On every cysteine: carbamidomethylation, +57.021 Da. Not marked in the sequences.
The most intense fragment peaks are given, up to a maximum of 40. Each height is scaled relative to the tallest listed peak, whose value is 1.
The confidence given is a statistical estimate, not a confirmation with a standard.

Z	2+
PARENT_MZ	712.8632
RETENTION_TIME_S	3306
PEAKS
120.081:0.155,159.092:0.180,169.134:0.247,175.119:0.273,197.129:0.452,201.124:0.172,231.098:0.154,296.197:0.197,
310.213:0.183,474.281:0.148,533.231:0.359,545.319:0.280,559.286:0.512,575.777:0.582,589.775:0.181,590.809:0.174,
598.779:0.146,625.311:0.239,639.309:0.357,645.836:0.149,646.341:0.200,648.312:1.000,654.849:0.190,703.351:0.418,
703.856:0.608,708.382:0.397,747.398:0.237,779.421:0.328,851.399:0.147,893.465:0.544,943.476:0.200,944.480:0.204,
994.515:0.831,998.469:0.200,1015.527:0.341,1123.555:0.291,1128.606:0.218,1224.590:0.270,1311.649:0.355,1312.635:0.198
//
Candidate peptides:
* ISTETNAYAWLR | 99%
Modified residues: none
Formula: C64H97N17O20
Theoretical neutral mass: 1423.7096 Da
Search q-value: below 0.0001
Source protein: GTP pyrophosphokinase rsh (rsh, Q57E90)
Position in protein: 353-364
Taxon: Brucella abortus
Measured neutral mass: 1423.712 Da
Residues the ladder does not order: W10-L11
Fragment assignments: 175.119 [y1 +R], 474.281 [y3 +WL], 545.319 [y4 +A], 708.382 [y5 +Y], 779.421 [y6 +A], 893.465 [y7 +N], 994.515 [y8 +T], 1123.555 [y9 +E], 1224.590 [y10 +T], 1311.649 [y11 +S], 201.124 [b2 +IS], 703.856 [parent-H2O++], 159.092 [imm(W)]

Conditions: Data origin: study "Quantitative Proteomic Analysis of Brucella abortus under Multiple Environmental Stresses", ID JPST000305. This sample is of Brucella abortus origin. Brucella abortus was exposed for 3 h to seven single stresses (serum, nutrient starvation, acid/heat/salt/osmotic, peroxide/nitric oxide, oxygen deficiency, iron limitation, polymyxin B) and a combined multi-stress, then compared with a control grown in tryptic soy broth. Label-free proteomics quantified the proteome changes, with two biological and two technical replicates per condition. The sample: strain: 104-M; material: cells. The peptides result from digestion with trypsin. Instrument | Q Exactive.